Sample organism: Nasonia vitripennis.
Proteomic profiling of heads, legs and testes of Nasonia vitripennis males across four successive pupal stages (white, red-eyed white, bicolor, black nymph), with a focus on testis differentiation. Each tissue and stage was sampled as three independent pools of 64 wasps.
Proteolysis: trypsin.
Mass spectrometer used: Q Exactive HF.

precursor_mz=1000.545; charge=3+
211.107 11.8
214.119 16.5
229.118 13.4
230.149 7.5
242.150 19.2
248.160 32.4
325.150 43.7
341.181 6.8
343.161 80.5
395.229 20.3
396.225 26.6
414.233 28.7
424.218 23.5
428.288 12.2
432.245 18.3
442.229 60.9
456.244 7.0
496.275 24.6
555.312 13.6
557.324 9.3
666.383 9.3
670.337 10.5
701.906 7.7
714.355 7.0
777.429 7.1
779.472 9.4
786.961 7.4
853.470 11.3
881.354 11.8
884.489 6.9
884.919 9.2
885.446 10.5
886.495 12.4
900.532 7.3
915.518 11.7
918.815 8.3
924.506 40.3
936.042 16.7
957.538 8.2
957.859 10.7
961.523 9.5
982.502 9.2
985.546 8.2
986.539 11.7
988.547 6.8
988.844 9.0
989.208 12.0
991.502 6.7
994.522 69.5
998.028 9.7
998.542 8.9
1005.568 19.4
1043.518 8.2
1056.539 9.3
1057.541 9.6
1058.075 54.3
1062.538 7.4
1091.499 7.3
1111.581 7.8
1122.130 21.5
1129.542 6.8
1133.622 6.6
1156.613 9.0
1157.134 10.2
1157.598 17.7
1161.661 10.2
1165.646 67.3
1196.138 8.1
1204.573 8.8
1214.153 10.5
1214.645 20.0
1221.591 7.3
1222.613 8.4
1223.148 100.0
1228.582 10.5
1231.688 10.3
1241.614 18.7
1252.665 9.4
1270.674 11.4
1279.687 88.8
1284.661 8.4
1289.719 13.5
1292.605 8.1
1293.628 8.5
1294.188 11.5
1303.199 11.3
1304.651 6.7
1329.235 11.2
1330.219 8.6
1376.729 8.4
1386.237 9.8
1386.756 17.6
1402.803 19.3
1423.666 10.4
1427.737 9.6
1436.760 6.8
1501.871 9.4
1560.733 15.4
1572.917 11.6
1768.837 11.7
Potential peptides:
1) EVNVLDSKDEANLAVLQRPELGITFTK (confidence 90%)
Elemental formula: C132H219N35O44
Bond coverage: 21 of 26
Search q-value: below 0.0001
Residues whose order the peaks leave open: E1-V2, D9-E10, N12-L13, P19-E20, T26-K27
Annotated peaks: b2-H2O+ 211.107 | internal VN 214.119 | b2+ 229.118 | y2-H2O+ 230.149 | internal LQ 242.150 | y2+ 248.160 | b3-H2O+ 325.150 | b3+ 343.161 | y3+ 395.229 | a4+ 414.233 | b4-H2O+ 424.218 | b4+ 442.229 | y4+ 496.275 | b5+ 555.312 | y6+ 666.383 | b6+ 670.337 | y12++ 701.906 | b13++ 714.355 | y7+ 779.472 | y14++ 786.961 | y16++ 900.532 | y25+++ 924.506 | y17++ 936.042 | y9-NH3+ 988.547 | precursor-H2O+++ 994.522 | b18++ 998.028 | y9+ 1005.568 | y19++ 1058.075 | y20++ 1122.130 | b10+ 1129.542 | y21-NH3++ 1157.134 | y10+ 1161.661 | y21++ 1165.646 | b22++ 1196.138 | y22-H2O++ 1214.153 | y22-NH3++ 1214.645 | y22++ 1223.148 | b23++ 1252.665 | y23-H2O++ 1270.674 | y23++ 1279.687 | y11+ 1289.719 | b24-H2O++ 1294.188 | b24++ 1303.199 | y24++ 1329.235 | b25++ 1376.729 | y25++ 1386.237 | y12+ 1402.803 | y13+ 1501.871 | y14+ 1572.917
Another precursor seems to contribute: KIGYNPAAVAFVPISGWHGDNMLEPSTK, charge 3, m/z 1000.51; its peaks: y4+ 432.245 | b10+ 985.546 | y10+ 1091.499 | b12+ 1231.688 | y16+ 1768.837